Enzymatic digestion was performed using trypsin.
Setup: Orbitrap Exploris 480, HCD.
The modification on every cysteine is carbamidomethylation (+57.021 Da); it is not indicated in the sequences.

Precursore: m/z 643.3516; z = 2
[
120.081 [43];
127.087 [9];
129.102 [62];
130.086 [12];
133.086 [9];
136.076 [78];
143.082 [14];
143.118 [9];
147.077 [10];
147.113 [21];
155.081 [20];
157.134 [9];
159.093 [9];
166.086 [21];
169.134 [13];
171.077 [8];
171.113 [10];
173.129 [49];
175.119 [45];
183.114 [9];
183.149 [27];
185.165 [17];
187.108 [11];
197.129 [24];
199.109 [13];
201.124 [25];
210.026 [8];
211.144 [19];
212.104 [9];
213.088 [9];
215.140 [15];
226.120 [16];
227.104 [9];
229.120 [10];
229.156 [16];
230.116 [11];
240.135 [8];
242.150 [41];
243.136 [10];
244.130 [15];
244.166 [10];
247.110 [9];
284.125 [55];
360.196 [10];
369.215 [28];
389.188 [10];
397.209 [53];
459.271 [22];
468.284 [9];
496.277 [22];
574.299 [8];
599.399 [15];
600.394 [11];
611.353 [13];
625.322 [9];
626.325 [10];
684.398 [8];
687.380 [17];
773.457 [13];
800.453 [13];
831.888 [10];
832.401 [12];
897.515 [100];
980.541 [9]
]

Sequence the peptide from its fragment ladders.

With a charge of 2+, the precursor at m/z 643.3516 amounts to 1284.689 Da as a neutral molecule.

y series, C-terminal end first, starting from the mass of water plus a proton (19.018):
y1 175.119: +156.101 = R
y3 360.196: +185.077 = a gap that could be A + N, or G + Q
y4 459.271: +99.075 = V
y5 574.299: +115.028 = D
y6 687.380: +113.081 = L/I
y7 800.453: +113.073 = L/I
y8 897.515: +97.062 = P
Delta (MH+ - last y): 388.18 = a stretch that the mass alone does not identify

b-ion ladder, read starting at the N-terminus, from a single proton (1.007):
b2 143.082: +142.075 = possibly A + A
b3 242.150: +99.068 = V
b4 389.188: +147.038 = M(+15.99)

Putting the steps together: <gap 142.075>VM[Oxidation]PLLDV<gap 185.077>R. This is not a full sequence. Each L may be isoleucine.

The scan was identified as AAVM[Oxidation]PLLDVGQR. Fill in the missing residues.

142.075: AA, 142.074 by calculation
185.077: GQ, 185.080 by calculation
The whole peptide comes to 1284.686 Da, against 1284.689 measured.

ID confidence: 0.99
Fragment assignments: 175.119: y1, 360.196: y3, 459.271: y4, 574.299: y5, 687.380: y6, 800.453: y7, 897.515: y8, 143.082: b2, 242.150: b3, 389.188: b4, 611.353: prec-CH4SO^2